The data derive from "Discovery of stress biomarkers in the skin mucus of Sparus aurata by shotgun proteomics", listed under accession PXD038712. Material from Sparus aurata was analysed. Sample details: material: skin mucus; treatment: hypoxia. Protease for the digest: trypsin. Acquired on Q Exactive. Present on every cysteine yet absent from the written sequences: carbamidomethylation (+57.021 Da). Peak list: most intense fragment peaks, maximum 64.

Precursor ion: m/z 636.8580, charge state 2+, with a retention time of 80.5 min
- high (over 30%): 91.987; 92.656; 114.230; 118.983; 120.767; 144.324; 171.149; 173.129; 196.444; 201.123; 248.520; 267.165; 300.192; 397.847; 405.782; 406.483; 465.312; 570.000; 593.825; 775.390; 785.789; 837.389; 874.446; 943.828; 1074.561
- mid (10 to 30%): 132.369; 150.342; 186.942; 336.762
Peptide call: VVTVVEEVVDGK
Confidence in the match: good, 90%
PTMs: none; Chemical formula: C56H97N13O20; Monoisotopic mass: 1271.6973 Da; Error: +3.3 ppm; Share of listed intensity explained: 27%; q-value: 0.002; From protein: Keratin, type I cytoskeletal 13-like (LOC115575999, A0A671WDD1); Residues: 427-438; Order taken from the database: E6-K12
Identified fragments:
171.149	a_2
300.192	b_3
775.390	y_7
874.446	y_8
1074.561	y_10